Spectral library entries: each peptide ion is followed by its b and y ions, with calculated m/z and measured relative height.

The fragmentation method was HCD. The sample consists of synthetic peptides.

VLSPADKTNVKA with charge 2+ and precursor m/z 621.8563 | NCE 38
pk 213.160 100 "b2", pk 472.264 75 "y9^2", pk 943.521 50 "y9", pk 218.150 47 "y2", pk 1030.553 33 "y10"
pk 515.780 28 "y10^2", pk 846.468 23 "y8", pk 775.431 21 "y7", pk 660.404 20 "y6", pk 300.192 20 "b3"
pk 431.261 7 "y4", pk 423.738 6 "y8^2", pk 463.751 5 "b9^2", pk 317.218 4 "y3", pk 1143.637 4 "y11"
pk 572.322 3 "y11^2", pk 812.451 3 "b8", pk 1025.563 3 "b10"

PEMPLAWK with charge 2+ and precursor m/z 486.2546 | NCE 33
pk 227.103 100 "b2", pk 614.366 62 "y5", pk 745.407 48 "y6", pk 333.192 39 "y2", pk 147.113 37 "y1"
pk 874.449 35 "y7", pk 404.229 23 "y3", pk 358.143 22 "b3", pk 517.313 10 "y4", pk 639.317 10 "b6"
pk 568.280 4 "b5", pk 455.196 3 "b4", pk 307.687 3 "y5^2"

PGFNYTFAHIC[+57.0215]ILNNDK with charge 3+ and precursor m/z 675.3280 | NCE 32
pk 876.424 100 "y7", pk 963.962 89 "y16^2", pk 155.081 83 "b2", pk 989.508 74 "y8", pk 861.917 58 "y14^2"
pk 723.364 54 "y12^2", pk 518.238 48 "b9^2", pk 804.896 42 "y13^2", pk 1126.567 41 "y9", pk 603.310 40 "y5"
pk 935.451 37 "y15^2", pk 490.226 37 "y4", pk 654.795 37 "b11^2", pk 563.787 33 "y9^2", pk 1197.604 33 "y10"
pk 302.150 31 "b3", pk 147.113 30 "y1", pk 716.394 29 "y6", pk 898.409 27 "b8", pk 376.183 25 "y3"
pk 416.193 23 "b4", pk 1344.673 22 "y11", pk 262.140 20 "y2", pk 599.306 18 "y10^2", pk 672.840 17 "y11^2"
pk 579.256 16 "b5", pk 1035.468 16 "b9", pk 1445.721 16 "y12", pk 711.337 15 "b12^2", pk 574.780 11 "b10^2"
pk 767.879 5 "b13^2", pk 939.436 4 "b16^2", pk 827.372 3 "b7", pk 824.901 3 "b14^2"

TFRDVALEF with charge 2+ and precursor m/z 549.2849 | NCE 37
pk 690.357 100 "b6", pk 166.086 78 "y1", pk 803.441 58 "b7", pk 932.484 35 "b8", pk 520.251 19 "b4"
pk 619.320 18 "b5", pk 405.224 6 "b3", pk 249.123 3 "b2", pk 295.129 2 "y2", pk 849.446 2 "y7"

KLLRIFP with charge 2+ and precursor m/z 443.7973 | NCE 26
pk 758.492 100 "y6", pk 116.071 88 "y1", pk 645.408 82 "y5", pk 386.266 70 "b6^2", pk 771.524 58 "b6"
pk 263.139 18 "y2", pk 624.456 9 "b5", pk 532.324 9 "y4", pk 242.186 8 "b2", pk 511.371 6 "b4"
pk 312.731 3 "b5^2", pk 355.270 1 "b3", pk 256.189 1 "b4^2", pk 379.750 1 "y6^2", pk 376.223 1 "y3"

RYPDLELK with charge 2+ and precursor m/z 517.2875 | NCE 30
pk 774.378 100 "b6", pk 260.197 40 "y2", pk 532.251 40 "b4", pk 147.113 30 "y1", pk 887.462 29 "b7"
pk 645.336 20 "b5", pk 502.324 16 "y4", pk 714.403 4 "y6", pk 320.172 3 "b2", pk 387.693 2 "b6^2"
pk 877.467 2 "y7", pk 389.239 2 "y3", pk 323.171 1 "b5^2", pk 617.350 1 "y5"

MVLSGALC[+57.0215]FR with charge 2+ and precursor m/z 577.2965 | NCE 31
pk 923.477 100 "y8", pk 810.393 92 "y7", pk 231.116 61 "b2", pk 723.361 44 "y6", pk 595.302 14 "y4"
pk 666.339 8 "y5", pk 482.218 8 "y3", pk 344.200 8 "b3", pk 1022.545 8 "y9", pk 175.119 6 "y1"
pk 322.187 3 "y2", pk 431.232 2 "b4", pk 559.291 2 "b6", pk 462.242 2 "y8^2", pk 405.700 1 "y7^2"
pk 362.184 1 "y6^2", pk 672.375 1 "b7"

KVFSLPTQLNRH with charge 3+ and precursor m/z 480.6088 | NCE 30
pk 433.236 100 "y7^2", pk 575.355 67 "b5", pk 539.305 66 "y4", pk 865.464 65 "y7", pk 606.828 58 "y10^2"
pk 667.363 47 "y5", pk 426.221 38 "y3", pk 768.411 28 "y6", pk 156.077 28 "y1", pk 656.362 23 "y11^2"
pk 533.294 20 "y9^2", pk 489.778 20 "y8^2", pk 228.171 10 "b2", pk 462.271 10 "b4", pk 270.156 9 "y4^2"
pk 773.456 8 "b7", pk 1065.580 6 "y9", pk 901.514 6 "b8", pk 375.239 5 "b3", pk 312.178 5 "y2"
pk 384.709 5 "y6^2", pk 642.875 4 "b11^2", pk 336.708 4 "b6^2", pk 387.231 3 "b7^2", pk 213.614 2 "y3^2"
pk 672.408 2 "b6", pk 978.548 2 "y8"

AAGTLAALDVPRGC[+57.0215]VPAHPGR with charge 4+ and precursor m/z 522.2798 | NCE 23
pk 558.295 100 "y16^3", pk 556.309 54 "b7", pk 595.990 51 "y17^3", pk 534.616 43 "y15^3", pk 648.679 42 "y19^3"
pk 709.359 35 "y13^2", pk 801.420 30 "y15^2", pk 329.193 27 "y3", pk 143.081 23 "b2", pk 836.939 22 "y16^2"
pk 634.342 19 "y6", pk 765.902 19 "y14^2", pk 602.312 18 "y11^2", pk 414.235 18 "b5", pk 447.224 17 "y8^2"
pk 510.937 16 "y14^3", pk 485.272 13 "b6", pk 434.900 11 "y12^3", pk 672.358 11 "y20^3", pk 677.351 10 "b14^2"
pk 651.846 10 "y12^2", pk 301.151 9 "b4", pk 629.672 8 "y18^3", pk 473.242 8 "y13^3", pk 200.103 6 "b3"
pk 175.119 6 "y1"

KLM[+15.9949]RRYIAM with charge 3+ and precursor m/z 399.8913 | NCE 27
pk 535.286 100 "y8^2", pk 150.058 76 "y1", pk 524.808 58 "b8^2", pk 489.289 16 "b7^2", pk 478.744 14 "y7^2"
pk 221.095 12 "y2", pk 432.747 7 "b6^2"

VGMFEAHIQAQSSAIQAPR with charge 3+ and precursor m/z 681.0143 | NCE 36
pk 829.453 100 "y8", pk 1156.607 78 "y11", pk 471.267 60 "y4", pk 1028.548 59 "y10", pk 742.421 48 "y7"
pk 1269.691 47 "y12", pk 584.352 46 "y5", pk 655.389 42 "y6", pk 272.172 33 "y2", pk 157.097 31 "b2"
pk 957.511 30 "y9", pk 343.209 28 "y3", pk 175.119 22 "y1", pk 703.879 21 "y13^2", pk 772.345 20 "b7"
pk 1084.524 16 "b10", pk 288.138 16 "b3", pk 877.453 15 "y16^2", pk 971.484 15 "y18^2", pk 885.429 13 "b8"
pk 885.436 13 "b17^2", pk 1013.487 11 "b9", pk 942.973 9 "y17^2", pk 1406.750 8 "y13", pk 507.247 7 "b9^2"
pk 542.766 6 "b10^2"

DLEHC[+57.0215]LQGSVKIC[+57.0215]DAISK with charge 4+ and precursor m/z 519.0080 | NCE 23
pk 589.316 100 "y11^2", pk 615.638 35 "y16^3", pk 229.118 35 "b2", pk 653.345 21 "y12^2", pk 448.700 16 "b7^2"
pk 768.334 14 "b6", pk 560.805 9 "y10^2", pk 572.624 9 "y15^3", pk 655.250 6 "b5", pk 517.289 5 "y9^2"
pk 384.671 5 "b6^2", pk 806.408 4 "y7", pk 435.899 4 "y12^3", pk 234.145 4 "y2", pk 477.211 3 "b8^2"
pk 147.113 3 "y1", pk 418.266 3 "y4", pk 467.755 3 "y8^2", pk 789.903 3 "y14^2", pk 693.324 1 "y6"
pk 347.229 1 "y3", pk 495.220 1 "b4"

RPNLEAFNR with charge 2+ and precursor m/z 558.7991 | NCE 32
pk 960.490 100 "y8", pk 175.119 93 "y1", pk 507.267 54 "y4", pk 610.331 54 "b5", pk 681.368 53 "b6"
pk 942.479 41 "b8", pk 828.436 39 "b7", pk 480.749 26 "y8^2", pk 863.437 18 "y7", pk 749.394 17 "y6"
pk 636.310 14 "y5", pk 254.161 10 "b2", pk 481.288 7 "b4", pk 341.188 7 "b6^2", pk 289.162 6 "y2"
pk 436.230 6 "y3", pk 368.204 5 "b3", pk 471.743 3 "b8^2", pk 305.669 3 "b5^2", pk 414.722 1 "b7^2"

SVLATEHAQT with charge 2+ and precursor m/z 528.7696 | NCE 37
pk 187.108 100 "b2", pk 456.220 44 "y4", pk 757.348 32 "y7", pk 870.432 24 "y8", pk 686.310 23 "y6"
pk 300.192 23 "b3", pk 120.066 10 "y1", pk 585.263 8 "y5", pk 248.124 5 "y2", pk 809.415 2 "b8"
pk 371.229 2 "b4", pk 738.378 2 "b7", pk 937.474 1 "b9", pk 472.277 1 "b5"